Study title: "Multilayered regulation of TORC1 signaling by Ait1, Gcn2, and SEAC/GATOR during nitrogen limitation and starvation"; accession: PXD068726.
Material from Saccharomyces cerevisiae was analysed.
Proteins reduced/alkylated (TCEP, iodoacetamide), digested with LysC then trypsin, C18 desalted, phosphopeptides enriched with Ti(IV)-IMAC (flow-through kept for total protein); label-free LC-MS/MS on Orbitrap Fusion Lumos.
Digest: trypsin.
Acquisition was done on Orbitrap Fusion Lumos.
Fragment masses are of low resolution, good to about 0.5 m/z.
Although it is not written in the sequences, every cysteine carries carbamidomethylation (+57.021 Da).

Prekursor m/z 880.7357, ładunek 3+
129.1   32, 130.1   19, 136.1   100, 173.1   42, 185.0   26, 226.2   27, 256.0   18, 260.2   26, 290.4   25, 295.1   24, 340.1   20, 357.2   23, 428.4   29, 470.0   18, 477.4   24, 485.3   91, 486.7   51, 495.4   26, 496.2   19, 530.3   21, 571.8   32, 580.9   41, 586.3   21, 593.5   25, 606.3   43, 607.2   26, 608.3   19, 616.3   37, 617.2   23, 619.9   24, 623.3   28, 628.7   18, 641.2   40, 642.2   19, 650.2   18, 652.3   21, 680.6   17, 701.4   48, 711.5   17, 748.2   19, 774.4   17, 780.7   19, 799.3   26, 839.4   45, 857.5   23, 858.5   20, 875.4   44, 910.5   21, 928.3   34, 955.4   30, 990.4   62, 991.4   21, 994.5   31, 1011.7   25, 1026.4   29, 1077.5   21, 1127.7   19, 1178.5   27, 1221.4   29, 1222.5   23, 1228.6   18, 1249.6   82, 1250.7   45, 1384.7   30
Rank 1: RSIAGTDSSDSTAYTTASESS[+79.9663]PQLK
Confidence: 95%
Molecular formula: C104H171N30O48P
Precursor error: +9.6 ppm
Share of listed intensity explained: 46%
Bonds covered: 14 of 24
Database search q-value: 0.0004
Protein match: Oxidation resistance protein 1 (OXR1, Q08952)
Neutral mass: 2639.185 Da
Order not fixed by the main ion series: R1-I3, G5-T6, S18-S20, S21-Q23, L24-K25
Fragment ions: 260.2: y2 | 652.3: y5 | 955.4: y8 | 1026.4: y9 | 1228.6: y11 | 357.2: b3 | 428.4: b4 | 586.3: b6 | 701.4: b7 | 875.4: b9 | 990.4: b10 | 1077.5: b11 | 1178.5: b12 | 1249.6: b13 | 226.2: b2-H2O | 340.1: b3-NH3 | 580.9: b12-H2O++ | 616.3: b13-H2O++ | 129.1: a1 or y1-H2O | 485.3: y4 or b5 | 136.1: immonium Y | 991.4: b10 isotope | 1250.7: b13 isotope